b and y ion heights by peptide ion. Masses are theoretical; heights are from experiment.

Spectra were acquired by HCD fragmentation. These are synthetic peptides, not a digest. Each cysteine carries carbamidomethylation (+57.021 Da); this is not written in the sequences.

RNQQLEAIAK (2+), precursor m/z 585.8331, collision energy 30
147.113 ... 46 y1
218.150 ... 80 y2
320.680 ... 9 b5²⁺
331.234 ... 14 y3
385.201 ... 33 b6²⁺
399.210 ... 1 b3
402.271 ... 21 y4
420.720 ... 37 b7²⁺
477.262 ... 8 b8²⁺
512.780 ... 3 b9²⁺
527.268 ... 11 b4
531.314 ... 5 y5
640.353 ... 13 b5
644.398 ... 1 y6
769.395 ... 45 b6
840.432 ... 100 b7
953.516 ... 81 b8
1014.558 ... 3 y9
1024.553 ... 55 b9

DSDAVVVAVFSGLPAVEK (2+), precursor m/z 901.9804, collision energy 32
276.155 ... 13 y2
318.093 ... 25 b3
375.224 ... 8 y3
389.130 ... 61 b4
488.199 ... 59 b5
543.314 ... 100 y5
587.267 ... 29 b6
686.336 ... 19 b7
713.419 ... 27 y7
757.373 ... 21 b8
800.451 ... 19 y8
856.441 ... 15 b9
947.520 ... 34 y9
1046.588 ... 18 y10
1117.625 ... 35 y11
1216.694 ... 26 y12
1315.762 ... 19 y13

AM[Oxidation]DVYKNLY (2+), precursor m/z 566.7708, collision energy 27
182.081 ... 93 y1
219.080 ... 65 b2
295.165 ... 21 y2
334.107 ... 66 b3
362.670 ... 4 b6²⁺
409.208 ... 5 y3
419.692 ... 13 b7²⁺
433.175 ... 35 b4
476.234 ... 18 b8²⁺
531.252 ... 14 y8²⁺
537.303 ... 36 y4
596.238 ... 21 b5
700.366 ... 74 y5
724.333 ... 23 b6
799.435 ... 24 y6
838.376 ... 71 b7
914.462 ... 100 y7
951.460 ... 61 b8
1061.497 ... 2 y8

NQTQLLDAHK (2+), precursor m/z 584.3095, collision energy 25
147.113 ... 8 y1
243.109 ... 63 b2
284.172 ... 7 y2
344.156 ... 9 b3
355.209 ... 14 y3
463.259 ... 7 y8²⁺
470.236 ... 19 y4
472.215 ... 7 b4
511.257 ... 1 b9²⁺
527.288 ... 13 y9²⁺
583.320 ... 23 y5
585.299 ... 11 b5
696.404 ... 23 y6
698.383 ... 4 b6
813.410 ... 4 b7
824.462 ... 26 y7
925.510 ... 100 y8
1021.506 ... 5 b9

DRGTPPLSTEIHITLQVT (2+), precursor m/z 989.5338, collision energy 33
110.071 ... 38 imm(H)
120.066 ... 5 y1
430.204 ... 17 b4
527.762 ... 9 b10²⁺
652.833 ... 100 b12²⁺
709.375 ... 46 b13²⁺
737.394 ... 9 b7
759.899 ... 60 b14²⁺
816.441 ... 24 b15²⁺
825.459 ... 9 y15²⁺
880.471 ... 68 b16²⁺
925.474 ... 10 b9
930.005 ... 23 b17²⁺
1054.516 ... 27 b10
1167.600 ... 47 b11
1304.659 ... 7 b12

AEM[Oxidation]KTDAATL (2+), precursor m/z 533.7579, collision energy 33
132.102 ... 53 y1
201.087 ... 30 b2
233.150 ... 100 y2
304.187 ... 1 y3
346.650 ... 3 b6²⁺
348.122 ... 13 b3
382.168 ... 11 b7²⁺
417.687 ... 5 b8²⁺
468.211 ... 10 b9²⁺
476.217 ... 5 b4
577.265 ... 7 b5
692.292 ... 17 b6
719.393 ... 5 y7
763.329 ... 35 b7
834.366 ... 49 b8
866.429 ... 12 y8
935.414 ... 10 b9

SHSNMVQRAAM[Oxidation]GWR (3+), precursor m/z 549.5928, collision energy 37
175.119 ... 28 y1
225.098 ... 100 b2
312.130 ... 6 b3
361.198 ... 2 y2
418.220 ... 10 y3
426.173 ... 2 b4
496.248 ... 6 y8²⁺
545.782 ... 2 y9²⁺
557.214 ... 2 b5
611.303 ... 3 y10²⁺
668.324 ... 8 y11²⁺
707.329 ... 5 y6
711.840 ... 36 y12²⁺

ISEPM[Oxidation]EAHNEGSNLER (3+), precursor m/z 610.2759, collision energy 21
175.119 ... 1 y1
201.123 ... 14 b2
304.162 ... 1 y2
330.166 ... 6 b3
338.175 ... 1 y6²⁺
417.246 ... 1 y3
456.200 ... 1 b8²⁺
459.717 ... 1 y8²⁺
513.221 ... 1 b9²⁺
528.247 ... 2 y9²⁺
531.289 ... 1 y4
563.765 ... 4 y10²⁺
574.254 ... 1 b5
577.743 ... 1 b10²⁺
606.253 ... 1 b11²⁺
618.321 ... 1 y5
628.287 ... 2 y11²⁺
675.342 ... 3 y6
701.804 ... 2 y12²⁺
703.297 ... 1 b6
706.791 ... 1 b13²⁺
750.331 ... 100 y13²⁺
763.333 ... 1 b14²⁺
774.334 ... 1 b7
804.385 ... 1 y7
814.852 ... 32 y14²⁺
827.854 ... 1 b15²⁺
858.368 ... 51 y15²⁺
911.393 ... 1 b8
918.428 ... 1 y8
1055.486 ... 1 y9
1126.524 ... 1 y10
1255.566 ... 1 y11

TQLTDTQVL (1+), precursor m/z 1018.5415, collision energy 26
132.102 ... 1 y1
230.114 ... 48 b2
231.170 ... 1 y2
343.198 ... 31 b3
359.229 ... 6 y3
444.245 ... 19 b4
460.277 ... 6 y4
559.272 ... 55 b5
575.304 ... 2 y5
660.320 ... 38 b6
676.351 ... 10 y6
788.378 ... 67 b7
789.435 ... 13 y7
887.447 ... 100 b8
917.494 ... 1 y8

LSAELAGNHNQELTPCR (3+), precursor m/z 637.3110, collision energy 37
175.119 ... 37 y1
201.123 ... 32 b2
335.150 ... 5 y2
401.203 ... 17 b4
432.202 ... 100 y3
533.250 ... 51 y4
577.772 ... 30 y9²⁺
634.794 ... 5 y10²⁺
646.334 ... 50 y5
663.304 ... 19 y11²⁺
698.823 ... 30 y12²⁺
755.365 ... 20 y13²⁺
775.377 ... 40 y6
819.886 ... 6 y14²⁺
855.405 ... 16 y15²⁺
898.921 ... 5 y16²⁺
903.435 ... 39 y7
1017.478 ... 81 y8
1154.537 ... 23 y9
1268.580 ... 7 y10
1325.602 ... 22 y11
1396.639 ... 12 y12
1509.723 ... 4 y13

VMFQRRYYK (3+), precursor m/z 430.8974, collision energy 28
147.113 ... 4 y1
231.116 ... 2 b2
310.176 ... 1 y2
409.726 ... 1 b6²⁺
457.254 ... 1 y6²⁺
491.258 ... 1 b7²⁺
530.788 ... 51 y7²⁺
572.790 ... 2 b8²⁺
596.308 ... 100 y8²⁺